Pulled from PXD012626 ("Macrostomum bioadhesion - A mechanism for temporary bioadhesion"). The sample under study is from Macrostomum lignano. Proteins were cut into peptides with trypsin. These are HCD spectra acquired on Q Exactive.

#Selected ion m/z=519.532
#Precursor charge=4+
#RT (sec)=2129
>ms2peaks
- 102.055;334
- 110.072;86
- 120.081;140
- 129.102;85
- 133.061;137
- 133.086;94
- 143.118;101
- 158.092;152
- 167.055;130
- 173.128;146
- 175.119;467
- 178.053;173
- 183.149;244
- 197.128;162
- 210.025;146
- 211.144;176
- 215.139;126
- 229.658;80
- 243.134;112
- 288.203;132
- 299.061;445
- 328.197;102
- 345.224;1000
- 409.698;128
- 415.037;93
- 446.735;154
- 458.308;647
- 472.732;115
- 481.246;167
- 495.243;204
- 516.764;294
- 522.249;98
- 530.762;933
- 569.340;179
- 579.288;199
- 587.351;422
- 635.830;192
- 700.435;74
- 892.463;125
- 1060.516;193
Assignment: IEH[Carbamidomethyl]QNLGMNAPLLEIGLR, 0.20 or [Carbamidomethyl]-IEHQNLGMNAPLLEIGLR, 0.10
Peak identities, assuming the first: immonium E at 102.055, immonium H at 110.072, y1-NH3 at 158.092, y1 at 175.119, a2 at 215.139, y4++ at 229.658, b2 at 243.134, y2 at 288.203, y3-NH3 at 328.197, y3 at 345.224, y4 at 458.308, y5-H2O at 569.340, y5 at 587.351, y6 at 700.435